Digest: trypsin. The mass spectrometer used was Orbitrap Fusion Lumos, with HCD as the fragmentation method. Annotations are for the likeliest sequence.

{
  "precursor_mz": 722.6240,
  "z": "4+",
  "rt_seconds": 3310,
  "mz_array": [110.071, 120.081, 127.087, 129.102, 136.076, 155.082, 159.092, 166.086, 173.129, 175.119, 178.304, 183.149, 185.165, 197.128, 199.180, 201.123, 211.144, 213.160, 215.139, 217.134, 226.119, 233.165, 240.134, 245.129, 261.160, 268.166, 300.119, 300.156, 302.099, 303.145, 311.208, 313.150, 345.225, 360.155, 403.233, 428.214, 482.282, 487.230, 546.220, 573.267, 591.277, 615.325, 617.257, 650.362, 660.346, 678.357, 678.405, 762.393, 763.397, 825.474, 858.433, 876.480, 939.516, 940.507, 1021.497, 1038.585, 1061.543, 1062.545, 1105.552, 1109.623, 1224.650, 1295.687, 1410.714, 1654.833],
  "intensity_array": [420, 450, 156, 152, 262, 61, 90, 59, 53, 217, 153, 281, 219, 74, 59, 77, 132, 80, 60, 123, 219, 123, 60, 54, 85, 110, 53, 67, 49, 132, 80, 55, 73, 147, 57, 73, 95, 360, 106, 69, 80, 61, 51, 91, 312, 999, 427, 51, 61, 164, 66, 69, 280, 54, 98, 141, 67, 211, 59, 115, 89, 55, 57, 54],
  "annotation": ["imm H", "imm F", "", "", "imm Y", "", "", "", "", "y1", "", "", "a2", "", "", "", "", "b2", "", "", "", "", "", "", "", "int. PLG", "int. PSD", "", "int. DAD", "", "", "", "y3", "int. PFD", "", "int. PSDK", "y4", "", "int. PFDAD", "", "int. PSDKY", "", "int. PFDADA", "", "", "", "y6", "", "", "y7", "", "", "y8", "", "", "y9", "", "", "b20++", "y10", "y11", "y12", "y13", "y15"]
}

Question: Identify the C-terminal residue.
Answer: It is arginine (R).

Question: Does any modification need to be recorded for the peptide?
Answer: Modifications to report: none.

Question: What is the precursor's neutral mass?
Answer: Result 2886.467 Da; calc: (m/z − 1.00728) × 4.

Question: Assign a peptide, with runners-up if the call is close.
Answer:
1) VLPSDKYPLGYPFDADAVNFPVHGLR, probability 0.99